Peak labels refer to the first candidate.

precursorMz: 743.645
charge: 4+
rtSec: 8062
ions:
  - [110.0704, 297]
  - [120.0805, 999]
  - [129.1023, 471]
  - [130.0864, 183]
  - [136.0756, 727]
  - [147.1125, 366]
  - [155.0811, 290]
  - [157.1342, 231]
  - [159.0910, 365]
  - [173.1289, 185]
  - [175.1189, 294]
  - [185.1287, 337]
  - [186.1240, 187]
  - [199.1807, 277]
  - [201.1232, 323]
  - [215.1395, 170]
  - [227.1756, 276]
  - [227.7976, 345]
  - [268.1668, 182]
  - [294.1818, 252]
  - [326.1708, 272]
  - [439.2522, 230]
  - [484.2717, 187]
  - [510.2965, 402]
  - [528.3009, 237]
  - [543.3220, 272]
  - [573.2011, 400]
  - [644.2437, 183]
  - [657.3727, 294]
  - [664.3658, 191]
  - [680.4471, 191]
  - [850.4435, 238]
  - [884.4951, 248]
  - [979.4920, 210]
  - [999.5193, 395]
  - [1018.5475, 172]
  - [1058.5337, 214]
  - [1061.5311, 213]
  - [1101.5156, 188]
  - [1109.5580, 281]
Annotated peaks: 147.11 = y1; 294.18 = y2; 664.37 = y5; 850.44 = y6; 979.49 = y7; 1109.56 = y19^2; 528.30 = b5; 129.10 = y1-18; 130.09 = y1-17; 326.17 = b3-18; 439.25 = b4-18; 510.30 = b5-18; 155.08 = int(PG); 157.13 = int(LA-28); 173.13 = int(LS-28); 185.13 = int(LA); 201.12 = int(LS); 215.14 = int(TL); 268.17 = int(LPG); 110.07 = H immonium; 120.08 = F immonium; 136.08 = Y immonium; 159.09 = W immonium
Leading candidate: ETLLALLPGLSISAHQNYAEWLQEFK (high, 90%)
Modified residues: none
Chemical formula: C138H211N33O40
Matched intensity: 63%
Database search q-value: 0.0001
Measured neutral mass: 2970.551 Da
Order not shown by the fragments: E1-A5, P8-A19, L22-E24
Further peaks fit a co-eluting peptide: LLLEVSYEAIVDGGINPASLR (3+), giving 175.12 = y1; 227.18 = b2; 543.32 = y5; 884.50 = y9; 999.52 = y10; 1018.55 = b9

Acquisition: Species: Mus musculus. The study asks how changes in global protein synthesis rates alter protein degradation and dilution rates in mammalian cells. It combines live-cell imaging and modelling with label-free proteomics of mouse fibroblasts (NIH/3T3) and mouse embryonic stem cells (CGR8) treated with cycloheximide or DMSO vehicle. The digesting enzyme was trypsin. Acquired on Orbitrap Exploris 480 with HCD.